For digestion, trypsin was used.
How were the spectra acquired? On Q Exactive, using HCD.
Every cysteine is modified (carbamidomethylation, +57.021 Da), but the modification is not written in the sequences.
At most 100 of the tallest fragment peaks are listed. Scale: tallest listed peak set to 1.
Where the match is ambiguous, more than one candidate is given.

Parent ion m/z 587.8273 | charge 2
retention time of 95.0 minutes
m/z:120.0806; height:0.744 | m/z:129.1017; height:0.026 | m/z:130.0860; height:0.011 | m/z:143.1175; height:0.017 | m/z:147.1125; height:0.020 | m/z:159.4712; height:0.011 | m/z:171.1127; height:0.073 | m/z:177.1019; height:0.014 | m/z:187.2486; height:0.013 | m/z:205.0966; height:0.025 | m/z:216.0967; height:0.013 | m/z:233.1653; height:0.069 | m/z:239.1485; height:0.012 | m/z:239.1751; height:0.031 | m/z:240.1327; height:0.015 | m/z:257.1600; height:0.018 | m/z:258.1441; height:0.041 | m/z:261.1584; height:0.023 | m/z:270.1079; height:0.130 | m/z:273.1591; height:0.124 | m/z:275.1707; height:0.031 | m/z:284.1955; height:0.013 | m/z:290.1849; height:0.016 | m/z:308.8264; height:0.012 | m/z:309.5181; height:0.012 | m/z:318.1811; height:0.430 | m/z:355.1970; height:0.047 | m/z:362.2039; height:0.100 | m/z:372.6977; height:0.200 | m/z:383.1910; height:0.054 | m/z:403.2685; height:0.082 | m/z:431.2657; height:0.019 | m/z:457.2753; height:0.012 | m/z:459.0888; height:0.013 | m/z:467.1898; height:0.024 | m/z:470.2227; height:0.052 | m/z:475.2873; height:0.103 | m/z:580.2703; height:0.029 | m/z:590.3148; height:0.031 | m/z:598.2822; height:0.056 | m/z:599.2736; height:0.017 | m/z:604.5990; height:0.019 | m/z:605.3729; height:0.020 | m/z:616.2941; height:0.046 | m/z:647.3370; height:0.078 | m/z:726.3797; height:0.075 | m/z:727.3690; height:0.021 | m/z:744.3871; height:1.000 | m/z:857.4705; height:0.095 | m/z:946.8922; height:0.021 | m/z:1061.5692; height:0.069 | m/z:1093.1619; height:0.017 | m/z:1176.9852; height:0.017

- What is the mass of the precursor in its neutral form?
  The m/z less the proton mass (1.00728), all multiplied by 2, is 1173.640 Da.

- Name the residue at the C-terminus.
  K = lysine.

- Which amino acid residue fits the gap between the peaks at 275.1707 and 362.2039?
  Gap 87.0332: serine (S), residue mass 87.0320.

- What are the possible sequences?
  LGFLPGDLSQK (secure)

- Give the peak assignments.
  F immonium 120.0806
y1-H2O+ 129.1017
y1-NH3+ 130.0860
a2+ 143.1175
y1+ 147.1125
b2+ 171.1127
internal GF-CO 177.1019
internal GF 205.0966
internal SQ 216.0967
internal FL-CO 233.1653
y2-H2O+ 257.1600
y2-NH3+ 258.1441
internal FL 261.1584
internal PGD 270.1079
y2+ 275.1707
a3+ 290.1849
b3+ 318.1811
y3+ 362.2039
y7++ 372.6977
internal LPGD 383.1910
a4+ 403.2685
b4+ 431.2657
y4-H2O+ 457.2753
internal PGDLS 470.2227
y4+ 475.2873
y5+ 590.3148
internal PGDLSQ 598.2822
y6+ 647.3370
y7-H2O+ 726.3797
y7-NH3+ 727.3690
y7+ 744.3871
y8+ 857.4705
y10+ 1061.5692

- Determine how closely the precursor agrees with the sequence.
  We calculate m/z 587.8270, so the error is +0.6 ppm.

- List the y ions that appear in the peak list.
  y1, y2, y3, y4, y5, y6, y7, y8 and y10.